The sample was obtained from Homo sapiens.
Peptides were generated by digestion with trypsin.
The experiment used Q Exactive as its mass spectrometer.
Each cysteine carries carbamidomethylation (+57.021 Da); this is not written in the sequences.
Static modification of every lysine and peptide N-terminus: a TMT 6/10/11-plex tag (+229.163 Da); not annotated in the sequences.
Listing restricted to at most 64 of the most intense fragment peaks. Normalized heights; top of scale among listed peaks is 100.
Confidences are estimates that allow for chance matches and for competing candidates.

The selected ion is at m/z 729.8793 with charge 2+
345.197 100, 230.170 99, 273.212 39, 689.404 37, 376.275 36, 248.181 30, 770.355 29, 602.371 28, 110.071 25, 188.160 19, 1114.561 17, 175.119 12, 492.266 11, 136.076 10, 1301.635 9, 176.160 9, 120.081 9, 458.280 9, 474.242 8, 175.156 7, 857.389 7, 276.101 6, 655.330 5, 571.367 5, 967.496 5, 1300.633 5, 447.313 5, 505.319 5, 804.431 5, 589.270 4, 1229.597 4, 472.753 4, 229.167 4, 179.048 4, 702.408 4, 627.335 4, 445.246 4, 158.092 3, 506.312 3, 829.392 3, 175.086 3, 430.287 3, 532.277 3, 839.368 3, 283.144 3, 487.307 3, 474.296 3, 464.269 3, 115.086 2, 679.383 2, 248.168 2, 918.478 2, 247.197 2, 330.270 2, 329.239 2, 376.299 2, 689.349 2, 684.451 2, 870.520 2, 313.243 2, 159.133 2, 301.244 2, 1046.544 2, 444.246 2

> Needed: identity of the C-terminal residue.
Lysine, K.

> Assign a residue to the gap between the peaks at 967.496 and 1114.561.
Observed 147.065, residue mass 147.068, matched to phenylalanine (F).

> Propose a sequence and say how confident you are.
N[+0.9840]FYDSPEK [99%]

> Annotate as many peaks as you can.
120.081 F immonium | 136.076 Y immonium | 230.170 cleaved tag | 345.197 b1 | 376.275 y1 | 464.269 a2 | 487.307 y2-18 | 492.266 b2 | 505.319 y2 | 602.371 y3 | 627.335 a3 | 655.330 b3 | 689.404 y4 | 770.355 b4 | 804.431 y5 | 829.392 a5 | 857.389 b5 | 967.496 y6 | 1114.561 y7

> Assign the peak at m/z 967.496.
The peak at m/z 967.496 is assigned to y6, which represents the last 6 residues (YDSPEK), charge 1+.

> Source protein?
NADH dehydrogenase [ubiquinone] 1 beta subcomplex subunit 5, mitochondrial (NDUFB5, O43674), residues 124 to 131.

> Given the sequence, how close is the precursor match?
By calculation the m/z is 729.8795, which means an error of -0.2 ppm.